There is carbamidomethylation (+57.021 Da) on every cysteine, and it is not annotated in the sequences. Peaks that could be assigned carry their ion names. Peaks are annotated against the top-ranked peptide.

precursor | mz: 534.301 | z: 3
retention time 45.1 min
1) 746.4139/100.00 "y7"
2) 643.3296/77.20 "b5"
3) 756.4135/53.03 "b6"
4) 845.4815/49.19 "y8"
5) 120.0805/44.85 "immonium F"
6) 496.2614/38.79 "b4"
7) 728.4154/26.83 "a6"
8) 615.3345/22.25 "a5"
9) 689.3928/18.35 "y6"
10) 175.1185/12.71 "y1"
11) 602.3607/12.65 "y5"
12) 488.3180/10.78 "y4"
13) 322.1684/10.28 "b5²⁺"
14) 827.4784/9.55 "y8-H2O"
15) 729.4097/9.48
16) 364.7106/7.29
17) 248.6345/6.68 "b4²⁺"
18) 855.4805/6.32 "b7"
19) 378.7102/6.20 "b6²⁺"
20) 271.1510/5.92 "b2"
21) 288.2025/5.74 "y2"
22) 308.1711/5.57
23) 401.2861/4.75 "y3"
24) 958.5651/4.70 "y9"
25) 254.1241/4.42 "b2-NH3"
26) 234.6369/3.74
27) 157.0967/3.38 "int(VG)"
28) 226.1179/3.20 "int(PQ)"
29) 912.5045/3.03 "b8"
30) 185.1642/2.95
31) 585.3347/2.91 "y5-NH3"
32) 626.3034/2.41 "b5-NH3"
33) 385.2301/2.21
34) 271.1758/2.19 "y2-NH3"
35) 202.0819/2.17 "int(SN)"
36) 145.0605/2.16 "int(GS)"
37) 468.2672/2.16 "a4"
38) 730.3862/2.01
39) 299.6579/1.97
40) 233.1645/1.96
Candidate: NRPQFLVGSNSLLR 99%
Formula: C70H117N23O20
Bonds covered: 11 of 13
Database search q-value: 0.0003
Stretches of unproven order: N1-R2, P3-Q4

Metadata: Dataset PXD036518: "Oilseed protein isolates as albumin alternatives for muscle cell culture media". The enzyme used for digestion was trypsin. Data were collected with HCD fragmentation on Orbitrap Exploris 480.